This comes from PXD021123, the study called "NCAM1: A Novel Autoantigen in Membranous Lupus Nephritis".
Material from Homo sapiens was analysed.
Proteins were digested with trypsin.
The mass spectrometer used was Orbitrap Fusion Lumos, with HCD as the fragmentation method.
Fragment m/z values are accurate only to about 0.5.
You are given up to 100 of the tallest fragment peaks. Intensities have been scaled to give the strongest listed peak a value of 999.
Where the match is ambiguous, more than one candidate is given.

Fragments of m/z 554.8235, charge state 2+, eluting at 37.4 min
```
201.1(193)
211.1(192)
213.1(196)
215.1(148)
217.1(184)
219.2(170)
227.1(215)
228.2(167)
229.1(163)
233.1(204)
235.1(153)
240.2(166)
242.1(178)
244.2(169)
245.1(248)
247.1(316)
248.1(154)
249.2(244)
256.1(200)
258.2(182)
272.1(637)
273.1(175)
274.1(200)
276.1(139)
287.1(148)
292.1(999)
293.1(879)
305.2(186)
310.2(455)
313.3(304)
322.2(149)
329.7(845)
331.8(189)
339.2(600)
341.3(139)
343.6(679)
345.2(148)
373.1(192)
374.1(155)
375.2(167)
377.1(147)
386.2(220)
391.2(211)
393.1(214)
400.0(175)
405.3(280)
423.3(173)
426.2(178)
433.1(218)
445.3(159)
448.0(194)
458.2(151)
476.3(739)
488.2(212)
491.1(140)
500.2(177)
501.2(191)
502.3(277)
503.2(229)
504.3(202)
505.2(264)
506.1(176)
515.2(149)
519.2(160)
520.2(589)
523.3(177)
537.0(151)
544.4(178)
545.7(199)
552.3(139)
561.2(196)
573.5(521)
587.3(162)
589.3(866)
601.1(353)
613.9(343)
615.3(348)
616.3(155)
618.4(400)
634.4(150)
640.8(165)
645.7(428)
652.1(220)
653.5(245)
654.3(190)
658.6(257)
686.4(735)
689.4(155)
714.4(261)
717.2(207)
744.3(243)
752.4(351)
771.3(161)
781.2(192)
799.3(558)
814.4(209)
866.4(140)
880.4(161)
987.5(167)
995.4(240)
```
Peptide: IAKYIPIQY
Conf.: high
Elemental formula: C55H85N11O13
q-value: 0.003
Taxon: Bos taurus
Ions assigned: y2-H2O (292.1), y2 (310.2), b3 (313.3), y3 (423.3), b4-H2O (458.2), b4 (476.3), y4 (520.2), b5 (589.3), b6 (686.4), b7 (799.3), y8 (995.4)